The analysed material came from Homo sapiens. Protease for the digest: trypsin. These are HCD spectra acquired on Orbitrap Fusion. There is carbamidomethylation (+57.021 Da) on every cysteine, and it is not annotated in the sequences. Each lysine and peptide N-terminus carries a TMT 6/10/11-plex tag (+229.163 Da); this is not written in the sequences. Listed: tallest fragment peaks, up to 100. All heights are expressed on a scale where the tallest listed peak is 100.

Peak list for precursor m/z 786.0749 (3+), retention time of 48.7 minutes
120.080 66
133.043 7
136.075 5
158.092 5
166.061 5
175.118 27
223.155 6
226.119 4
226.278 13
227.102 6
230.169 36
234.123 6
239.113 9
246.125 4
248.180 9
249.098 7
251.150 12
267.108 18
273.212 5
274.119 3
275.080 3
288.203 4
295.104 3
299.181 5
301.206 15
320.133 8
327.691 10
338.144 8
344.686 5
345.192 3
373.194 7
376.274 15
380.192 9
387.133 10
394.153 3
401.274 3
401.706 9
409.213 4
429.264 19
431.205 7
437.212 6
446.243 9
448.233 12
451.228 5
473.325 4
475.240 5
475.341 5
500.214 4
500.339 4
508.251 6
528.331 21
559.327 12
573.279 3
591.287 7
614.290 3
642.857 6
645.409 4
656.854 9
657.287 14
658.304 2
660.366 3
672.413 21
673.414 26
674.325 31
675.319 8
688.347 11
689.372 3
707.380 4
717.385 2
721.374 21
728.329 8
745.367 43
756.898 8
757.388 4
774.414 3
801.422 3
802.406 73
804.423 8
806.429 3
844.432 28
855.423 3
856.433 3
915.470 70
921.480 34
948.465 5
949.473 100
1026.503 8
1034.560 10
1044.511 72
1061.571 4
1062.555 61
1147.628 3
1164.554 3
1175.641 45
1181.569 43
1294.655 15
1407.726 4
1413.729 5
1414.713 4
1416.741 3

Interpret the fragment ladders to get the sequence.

Neutral precursor mass: 2355.203 Da, from m/z 786.0749 at charge 3+.

From the C-terminus, the y series, with water plus one proton (19.018) as its origin:
y1 175.118: +156.100 = R
y2 288.203: +113.085 = L/I
y3 448.233: +160.030 = C(+57.02)
y5 674.325: +226.092 = a gap that could be E + P
y6 745.367: +71.042 = A
y7 844.432: +99.065 = V
y8 915.470: +71.038 = A
y9 1044.511: +129.041 = E
y10 1181.569: +137.058 = H
y11 1294.655: +113.086 = L/I
y12 1407.726: +113.071 = L/I
Remainder from the last y ion to MH+: 948.48 = an unread stretch

The b series goes from the N-terminus, and its starting value is a proton (1.007):
b1 301.206: +300.199 = A with the terminal +229.16
b2 429.264: +128.058 = Q
b3 528.331: +99.067 = V
b 802.406: +274.075 = a gap that could be C(+57.02) + N
b 949.473: +147.067 = F
b 1062.555: +113.082 = L/I
b 1175.641: +113.086 = L/I

So far the sequence reads AQV[274.075 Da]FLLHEAVA[226.092 Da]CLR, with masses in place of the unread parts. L is written for L/I.

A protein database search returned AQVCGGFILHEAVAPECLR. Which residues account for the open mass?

The gap of 274.075 is C[Carbamidomethyl]GG, calculated 274.074.
The gap of 226.092 is PE, calculated 226.095.
Peptide mass: 2355.203 Da (calculated).

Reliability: 99%
What each peak is:
- y1 +R, 175.12
- y2 +L, 288.20
- y3 +C, 448.23
- y5 +PE, 674.33
- y6 +A, 745.37
- y7 +V, 844.43
- y8 +A, 915.47
- y9 +E, 1044.51
- y10 +H, 1181.57
- y10^2, 591.29
- y11 +L, 1294.66
- y12 +I, 1407.73
- b1 +A, 301.21
- b2 +Q, 429.26
- b3 +V, 528.33
- b6 +CGG, 802.41
- b7 +F, 949.47
- b8 +I, 1062.56
- b9 +L, 1175.64
- b10^2 +H, 656.85
- b11^2 +E, 721.37
- b12^2 +A, 756.90
- b13^2 +V, 806.43
- y1-NH3, 158.09
- y3-NH3, 431.21
- y6-NH3, 728.33
- y9-H2O, 1026.50
- y10-NH3, 1164.55
- a1, 273.21
- a2, 401.27
- a3, 500.34
- a6, 774.41
- a7, 921.48
- a8, 1034.56
- internal-LH-CO, 223.16
- internal-PE, 227.10
- internal-HE-CO, 239.11
- internal-CL-CO, 246.13
- internal-HE-H2O, 249.10
- internal-LH, 251.15
- internal-HE, 267.11
- internal-CL, 274.12
- internal-CGG, 275.08
- internal-HEA-H2O, 320.13
- internal-HEA, 338.14
- internal-LHE, 380.19
- internal-PEC, 387.13
- internal-HEAV, 437.21
- internal-LHEA, 451.23
- internal-PECL, 500.21
- immonium F, 120.08
- immonium C(cam), 133.04
- tag ion, 230.17